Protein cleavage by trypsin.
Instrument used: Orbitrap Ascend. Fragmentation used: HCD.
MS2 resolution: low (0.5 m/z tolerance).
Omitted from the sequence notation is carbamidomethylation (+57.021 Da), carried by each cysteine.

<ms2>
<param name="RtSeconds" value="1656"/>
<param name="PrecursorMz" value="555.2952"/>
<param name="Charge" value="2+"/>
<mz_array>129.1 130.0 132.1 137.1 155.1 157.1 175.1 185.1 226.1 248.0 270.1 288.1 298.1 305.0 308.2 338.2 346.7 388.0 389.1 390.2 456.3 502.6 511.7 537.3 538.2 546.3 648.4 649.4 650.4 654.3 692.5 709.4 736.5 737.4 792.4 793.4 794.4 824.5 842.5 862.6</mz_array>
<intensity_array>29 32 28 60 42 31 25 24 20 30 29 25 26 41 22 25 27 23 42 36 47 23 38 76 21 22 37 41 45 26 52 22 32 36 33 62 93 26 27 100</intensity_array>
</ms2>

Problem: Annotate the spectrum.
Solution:
155.1,y1 +K[+8.0142]
456.3,y4 +TSI
692.5,y6 +HV
346.7,y6 2+
862.6,y8 +GL
511.7,y9 2+ +C
248.0,b2 +SC
305.0,b3 +G
654.3,b6 +LHV
842.5,b8 +TS
137.1,y1-H2O
338.2,y3-NH3
737.4,b7-H2O
824.5,b8-H2O
546.3,parent-H2O 2+

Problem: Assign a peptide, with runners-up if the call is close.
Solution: SCGLHVTSIK[+8.0142], almost certain